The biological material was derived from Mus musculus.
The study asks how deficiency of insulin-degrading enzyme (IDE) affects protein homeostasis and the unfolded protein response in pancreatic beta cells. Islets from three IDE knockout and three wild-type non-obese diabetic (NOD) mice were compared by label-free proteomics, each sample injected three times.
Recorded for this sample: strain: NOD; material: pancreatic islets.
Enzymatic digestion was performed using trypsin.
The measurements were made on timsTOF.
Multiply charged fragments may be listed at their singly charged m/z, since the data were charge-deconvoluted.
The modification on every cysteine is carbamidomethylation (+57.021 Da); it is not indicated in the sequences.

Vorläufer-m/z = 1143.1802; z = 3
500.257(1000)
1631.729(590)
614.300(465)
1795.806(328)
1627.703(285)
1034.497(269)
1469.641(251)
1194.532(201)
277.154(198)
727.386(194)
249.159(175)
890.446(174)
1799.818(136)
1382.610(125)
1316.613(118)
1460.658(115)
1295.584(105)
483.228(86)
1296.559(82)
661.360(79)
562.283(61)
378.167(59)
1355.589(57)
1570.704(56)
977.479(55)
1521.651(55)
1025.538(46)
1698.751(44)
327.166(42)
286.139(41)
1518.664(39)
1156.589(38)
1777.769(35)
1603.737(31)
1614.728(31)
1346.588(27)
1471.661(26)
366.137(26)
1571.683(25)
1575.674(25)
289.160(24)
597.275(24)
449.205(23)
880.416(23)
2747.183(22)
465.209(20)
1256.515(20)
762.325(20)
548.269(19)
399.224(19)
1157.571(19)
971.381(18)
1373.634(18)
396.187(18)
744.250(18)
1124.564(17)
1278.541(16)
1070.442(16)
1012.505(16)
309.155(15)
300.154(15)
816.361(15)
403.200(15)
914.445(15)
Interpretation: IYVDAVINHMCGSGNPAGTSSTCGSYLNPNNR with an M+1 precursor 99%
Elemental formula: C141H220N44O50S3
Source protein: alpha-amylase (Q61297)
Organism: Mus musculus
Order not fixed by the main ion series: I1-Y2, V3-A5, I7-H9, G14-N15, N31-R32
Fragment ions: 500.257 y_4, 1631.729 b_15, 614.300 y_5, 1795.806 y_17, 1627.703 y_15, 1034.497 y_9, 1469.641 y_13, 1194.532 y_10, 277.154 b_2, 727.386 y_6, 249.159 a_2, 890.446 y_7, 1799.818 b_17, 1382.610 y_12, 1316.613 b_11, 1460.658 b_13, 1295.584 y_11, 483.228 y_4-NH3, 661.360 b_6, 562.283 b_5, 378.167 YVD internal, 1570.704 y_14, 977.479 y_8, 1025.538 b_9, 1698.751 y_16, 327.166 PAGT internal, 286.139 VDA internal, 1156.589 b_10, 1777.769 y_17-H2O, 1603.737 a_15, 1614.728 b_15-NH3, 1575.674 y_30(2+), 289.160 y_2, 597.275 y_5-NH3, 449.205 YVDA internal, 399.224 DAVI internal, 1373.634 b_12, 1278.541 y_11-NH3, 816.361 b_15(2+), 403.200 y_3